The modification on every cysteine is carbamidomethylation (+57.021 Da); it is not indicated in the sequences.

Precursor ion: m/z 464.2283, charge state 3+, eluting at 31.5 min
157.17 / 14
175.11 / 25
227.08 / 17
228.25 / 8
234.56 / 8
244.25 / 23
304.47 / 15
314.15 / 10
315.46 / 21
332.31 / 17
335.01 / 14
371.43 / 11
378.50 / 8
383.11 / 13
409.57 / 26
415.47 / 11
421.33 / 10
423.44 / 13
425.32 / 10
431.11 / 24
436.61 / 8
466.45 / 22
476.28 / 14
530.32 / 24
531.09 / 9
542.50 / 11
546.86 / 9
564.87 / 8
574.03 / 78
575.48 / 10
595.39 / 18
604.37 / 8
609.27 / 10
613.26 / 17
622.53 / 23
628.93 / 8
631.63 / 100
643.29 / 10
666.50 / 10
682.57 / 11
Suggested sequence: [Acetyl]-SDSELGRKWDR 98%
Modifications: acetylation on the N-terminus
Precursor mass error: -0.4 ppm
Share of listed intensity explained: 50%
Bonds covered: 7 of 10
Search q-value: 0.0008
Observed mass: 1389.663 Da
Order not shown by the fragments: E4-L5, G6-R7, W9-D10
Explained peaks: y1+ = 175.11 | y3+ = 476.28 | y4+ = 604.37 | y6++ = 409.57 | y8++ = 530.32 | y9++ = 574.03 | y10++ = 631.63 | b3+ = 332.31 | y1-H2O+ = 157.17 | y9-H2O++ = 564.87 | b2-H2O+ = 227.08 | b3-H2O+ = 314.15 | b9-H2O++ = 542.50

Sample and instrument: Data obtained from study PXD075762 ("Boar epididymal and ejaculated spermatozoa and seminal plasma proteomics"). Organism: Sus scrofa domesticus. The sample: strain: Pietrain; material: epididymal spermatozoa; health: mature fertile; fraction: gel band 19; extract: SDS extraction, SDS-PAGE in-gel tryptic digest. Proteolytic enzyme: trypsin. The instrument was LTQ Orbitrap Velos, and the fragmentation method was CID. The fragment scans are low resolution (about ±0.5 m/z).